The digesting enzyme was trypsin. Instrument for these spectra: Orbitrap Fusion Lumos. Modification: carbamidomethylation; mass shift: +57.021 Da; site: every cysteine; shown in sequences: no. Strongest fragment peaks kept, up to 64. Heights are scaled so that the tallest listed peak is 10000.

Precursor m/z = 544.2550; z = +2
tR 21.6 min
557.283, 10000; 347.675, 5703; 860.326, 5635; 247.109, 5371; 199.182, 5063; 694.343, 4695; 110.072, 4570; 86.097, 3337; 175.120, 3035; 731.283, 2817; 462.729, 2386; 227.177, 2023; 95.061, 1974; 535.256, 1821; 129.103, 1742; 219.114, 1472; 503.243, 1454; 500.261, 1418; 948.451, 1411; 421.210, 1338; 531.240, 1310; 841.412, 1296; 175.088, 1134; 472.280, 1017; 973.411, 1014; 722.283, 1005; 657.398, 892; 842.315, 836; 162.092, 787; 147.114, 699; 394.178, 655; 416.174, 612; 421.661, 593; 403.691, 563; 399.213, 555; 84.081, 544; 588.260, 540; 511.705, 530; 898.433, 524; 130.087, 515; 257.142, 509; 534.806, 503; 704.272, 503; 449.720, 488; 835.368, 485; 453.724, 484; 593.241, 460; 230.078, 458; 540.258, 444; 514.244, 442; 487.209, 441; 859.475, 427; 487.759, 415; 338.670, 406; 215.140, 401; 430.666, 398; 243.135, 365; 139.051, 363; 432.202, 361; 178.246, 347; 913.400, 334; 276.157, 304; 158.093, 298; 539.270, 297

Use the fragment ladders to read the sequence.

Charge 2+ and m/z 544.2550 put the neutral mass of the precursor at 1086.495 Da.

y series, reading in from the C-terminus, initial value water plus a proton (19.018):
y1 175.120: +156.102 = R
y3 399.213: +224.093 = possibly H + S
y4 500.261: +101.048 = T
y5 557.283: +57.022 = G
y6 694.343: +137.060 = H
y7 841.412: +147.069 = F
y8 898.433: +57.021 = G
Gap between the last y ion and the whole peptide (MH+): 189.07 = Y with the terminal +26.02

b series | from N-terminus | start H+ (1.007):
b2 247.109: +246.102 = possibly M(+15.99) + V
b3 394.178: +147.069 = F
b4 531.240: +137.062 = H
b5 588.260: +57.020 = G
b 913.400: +325.140 = a gap (residues unknown)
Remainder from the last b ion to MH+ minus water: 156.09 = R

Putting the steps together: (+26)-YGFHGT[224.093]R. This is not a full sequence.

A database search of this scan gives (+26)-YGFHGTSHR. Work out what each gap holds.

224.093 Da is SH, whose residues add up to 224.091.
Total: 1086.500 Da calculated, 1086.495 Da from the precursor.

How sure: 0.90
Fragment annotation: Imm-H = 110.072; y1-NH3 = 158.093; a1 = 162.092; y1 = 175.120; a2 = 219.114; b2 = 247.109; y6-H2O^2 = 338.670; y6^2 = 347.675; b3 = 394.178; y3 = 399.213; y7^2 = 421.210; y8^2 = 449.720; y4 = 500.261; a4 = 503.243; b4 = 531.240; precursor-H2O^2 = 535.256; y5-H2O = 539.270; y5-NH3 = 540.258; y5 = 557.283; b5 = 588.260; y6 = 694.343; y7 = 841.412; y8 = 898.433; b8 = 913.400